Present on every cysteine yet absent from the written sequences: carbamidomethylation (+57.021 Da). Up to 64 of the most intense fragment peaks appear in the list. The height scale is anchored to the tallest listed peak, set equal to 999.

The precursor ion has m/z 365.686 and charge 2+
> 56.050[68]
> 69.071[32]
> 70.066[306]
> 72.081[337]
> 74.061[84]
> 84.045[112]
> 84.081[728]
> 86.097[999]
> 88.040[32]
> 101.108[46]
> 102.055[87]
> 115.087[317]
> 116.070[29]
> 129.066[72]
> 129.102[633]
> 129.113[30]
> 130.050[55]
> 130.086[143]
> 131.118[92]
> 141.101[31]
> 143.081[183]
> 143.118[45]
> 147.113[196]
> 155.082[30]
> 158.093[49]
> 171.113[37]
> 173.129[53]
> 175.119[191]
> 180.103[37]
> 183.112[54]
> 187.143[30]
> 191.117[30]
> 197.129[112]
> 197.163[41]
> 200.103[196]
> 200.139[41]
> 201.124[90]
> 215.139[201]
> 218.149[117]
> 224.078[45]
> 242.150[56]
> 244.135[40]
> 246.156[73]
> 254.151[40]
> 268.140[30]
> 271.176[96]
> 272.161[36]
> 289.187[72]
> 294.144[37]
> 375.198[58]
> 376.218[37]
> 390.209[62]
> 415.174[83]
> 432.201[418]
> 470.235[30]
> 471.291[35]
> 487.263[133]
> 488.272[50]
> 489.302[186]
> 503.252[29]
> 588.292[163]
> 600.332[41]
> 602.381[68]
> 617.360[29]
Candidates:
1. AAGVPCR - uncertain, 60%
2. something unlisted - uncertain, 40%
Observed mass: 729.357 Da
Marked peaks: 175.119 y(1)+ +R, 432.201 y(3)+ +PC, 588.292 y(5)+ +GV, 143.081 b(2)+ +AA, 200.103 b(3)+ +G, 158.093 y(1)-NH3+, 415.174 y(3)-NH3+, 115.087 a(2)+, 254.151 internal-GVP, 70.066 imm P, 72.081 imm V, 129.113 imm R

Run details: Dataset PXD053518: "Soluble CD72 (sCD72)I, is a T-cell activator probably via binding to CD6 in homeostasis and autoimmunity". Taxonomy: Homo sapiens. The sample: material: activated CD4+ T cells; clinical group: healthy; extract: anti-V5 immunoprecipitation, in-gel tryptic digest. enzyme=trypsin. The instrument in this experiment was Q Exactive HF; ions were fragmented by HCD.